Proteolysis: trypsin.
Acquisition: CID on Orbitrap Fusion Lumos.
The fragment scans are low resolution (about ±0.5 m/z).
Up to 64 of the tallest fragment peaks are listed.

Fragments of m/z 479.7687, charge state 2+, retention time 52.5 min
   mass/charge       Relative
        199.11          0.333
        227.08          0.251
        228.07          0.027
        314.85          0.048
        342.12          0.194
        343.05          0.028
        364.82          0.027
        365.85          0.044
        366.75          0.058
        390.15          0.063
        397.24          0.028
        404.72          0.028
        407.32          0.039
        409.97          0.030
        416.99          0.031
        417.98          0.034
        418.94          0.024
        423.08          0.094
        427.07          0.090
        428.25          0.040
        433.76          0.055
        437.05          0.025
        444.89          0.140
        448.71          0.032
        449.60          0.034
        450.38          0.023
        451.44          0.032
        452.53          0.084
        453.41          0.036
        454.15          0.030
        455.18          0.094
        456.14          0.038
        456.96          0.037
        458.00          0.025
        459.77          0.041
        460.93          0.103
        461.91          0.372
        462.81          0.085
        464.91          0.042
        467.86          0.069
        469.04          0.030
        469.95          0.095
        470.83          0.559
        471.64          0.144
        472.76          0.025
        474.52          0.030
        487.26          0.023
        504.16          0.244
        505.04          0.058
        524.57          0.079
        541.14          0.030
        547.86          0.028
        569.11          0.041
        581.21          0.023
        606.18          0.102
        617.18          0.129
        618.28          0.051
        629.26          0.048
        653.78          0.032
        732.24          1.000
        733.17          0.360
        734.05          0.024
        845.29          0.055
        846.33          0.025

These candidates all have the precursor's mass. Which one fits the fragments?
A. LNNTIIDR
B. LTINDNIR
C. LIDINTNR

Candidate C.

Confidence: 99%
Peak labels: 390.15 is y3, 504.16 is y4, 617.18 is y5, 732.24 is y6, 845.29 is y7, 423.08 is y7++, 227.08 is b2, 342.12 is b3, 455.18 is b4, 199.11 is a2, 470.83 is parent-H2O++, 456.14 is b4 13C, 505.04 is y4 13C, 618.28 is y5 13C, 733.17 is y6 13C, 846.33 is y7 13C